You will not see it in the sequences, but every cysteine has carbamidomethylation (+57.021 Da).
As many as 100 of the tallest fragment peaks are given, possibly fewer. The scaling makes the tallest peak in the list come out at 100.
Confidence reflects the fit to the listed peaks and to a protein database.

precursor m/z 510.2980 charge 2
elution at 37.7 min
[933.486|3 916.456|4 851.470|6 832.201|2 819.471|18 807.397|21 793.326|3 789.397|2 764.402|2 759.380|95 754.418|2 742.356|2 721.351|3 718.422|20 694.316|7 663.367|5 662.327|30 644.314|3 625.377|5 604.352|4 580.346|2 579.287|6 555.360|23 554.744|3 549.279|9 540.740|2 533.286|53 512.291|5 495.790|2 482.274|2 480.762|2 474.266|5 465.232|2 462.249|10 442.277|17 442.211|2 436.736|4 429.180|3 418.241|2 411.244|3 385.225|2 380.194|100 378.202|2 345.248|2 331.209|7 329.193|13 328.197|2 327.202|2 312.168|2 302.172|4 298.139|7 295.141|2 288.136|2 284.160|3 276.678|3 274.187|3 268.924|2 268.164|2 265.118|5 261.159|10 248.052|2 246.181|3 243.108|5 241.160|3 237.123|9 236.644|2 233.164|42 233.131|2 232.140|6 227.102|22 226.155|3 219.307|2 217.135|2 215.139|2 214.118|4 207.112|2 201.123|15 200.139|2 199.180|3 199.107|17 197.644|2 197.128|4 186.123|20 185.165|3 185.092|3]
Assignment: SLTYIIPGR (confidence 99%)
Chemical formula: C47H78N12O13; Monoisotopic mass: 1018.5811 Da; Precursor mass error: +0.3 ppm; Matched intensity: 16%; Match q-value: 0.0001; Taxon: Chaetomium thermophilum; Measured neutral mass: 1018.581 Da; Order not fixed by the main ion series: S1-L2, G8-R9
Fragment annotation: 201.123 b2, 232.140 y2, 284.160 b3-H2O, 302.172 b3, 312.168 y3-NH3, 329.193 y3, 442.277 y4, 465.232 b4, 555.360 y5, 718.422 y6, 819.471 y7
Likely interfering peptide: GANLLMSVGR [z=2] - 243.108 b3, 331.209 y3, 418.241 y4, 549.279 y5

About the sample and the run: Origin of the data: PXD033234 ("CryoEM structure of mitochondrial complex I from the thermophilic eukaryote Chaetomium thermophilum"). The origin of the sample is Thermochaetoides thermophila. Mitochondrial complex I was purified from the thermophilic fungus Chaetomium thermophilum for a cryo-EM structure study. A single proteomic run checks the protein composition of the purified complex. Experimental condition: material: purified mitochondrial complex I. Proteins were subjected to digestion with trypsin. MS/MS on Orbitrap Fusion Lumos, fragmentation by HCD.